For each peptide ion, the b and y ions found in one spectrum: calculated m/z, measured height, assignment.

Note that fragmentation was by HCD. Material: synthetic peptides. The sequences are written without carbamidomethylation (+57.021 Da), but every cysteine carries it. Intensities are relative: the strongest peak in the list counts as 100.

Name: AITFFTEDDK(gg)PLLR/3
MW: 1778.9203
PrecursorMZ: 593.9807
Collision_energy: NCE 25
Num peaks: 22
175.119 5 y1
185.128 24 b2
249.674 4 y4++
286.176 7 b3
288.203 3 y2
370.742 2 y5++
401.287 1 y3
428.256 2 y6++
485.769 1 y7++
498.340 27 y4
550.291 5 y8++
600.815 12 y9++
674.349 47 y10++
740.478 7 y5
747.883 24 y11++
798.407 100 y12++
854.949 1 y13++
855.505 5 y6
970.532 9 y7
1099.574 12 y8
1200.622 11 y9
1347.690 5 y10

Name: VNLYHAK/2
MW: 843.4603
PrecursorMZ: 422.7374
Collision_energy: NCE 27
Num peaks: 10
147.113 44 y1
214.119 66 b2
218.150 15 y2
316.182 5 y5++
327.203 5 b3
355.209 35 y3
373.203 28 y6++
518.272 62 y4
631.356 100 y5
745.399 100 y6

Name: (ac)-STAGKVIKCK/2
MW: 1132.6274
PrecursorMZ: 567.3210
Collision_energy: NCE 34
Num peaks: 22
147.113 27 y1
231.098 17 b2
302.135 30 b3
307.143 100 y2
359.156 19 b4
388.247 6 y6++
416.757 22 y7++
435.238 47 y3
452.276 27 y8++
487.251 7 b5
494.268 14 b9++
502.800 33 y9++
548.323 33 y4
586.320 45 b6
647.391 40 y5
699.404 22 b7
775.486 14 y6
827.499 6 b8
832.507 61 y7
903.544 21 y8
987.529 7 b9
1004.592 7 y9

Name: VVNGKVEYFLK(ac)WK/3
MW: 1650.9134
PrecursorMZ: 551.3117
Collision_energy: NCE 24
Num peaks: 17
147.113 2 y1
199.144 11 b2
308.694 1 y4++
333.192 2 y2
363.711 2 b7++
503.298 5 y3
616.382 7 y4
641.863 2 y9++
670.374 7 y10++
726.414 4 b7
727.396 100 y11++
763.450 4 y5
776.930 25 y12++
889.478 1 b8
926.513 4 y6
1055.556 5 y7
1154.625 6 y8

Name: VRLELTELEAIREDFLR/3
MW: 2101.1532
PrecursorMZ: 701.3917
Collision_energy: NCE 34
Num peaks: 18
175.119 37 y1
256.177 4 b2
435.271 37 y3
498.303 4 b4
510.285 35 y8++
550.298 4 y4
631.349 25 y10++
679.341 5 y5
712.435 11 b6
746.394 11 y12++
802.936 20 y13++
834.452 100 b14++
841.478 28 b7
867.457 20 y14++
907.986 27 b15++
923.999 50 y15++
964.528 23 b16++
1083.604 17 b9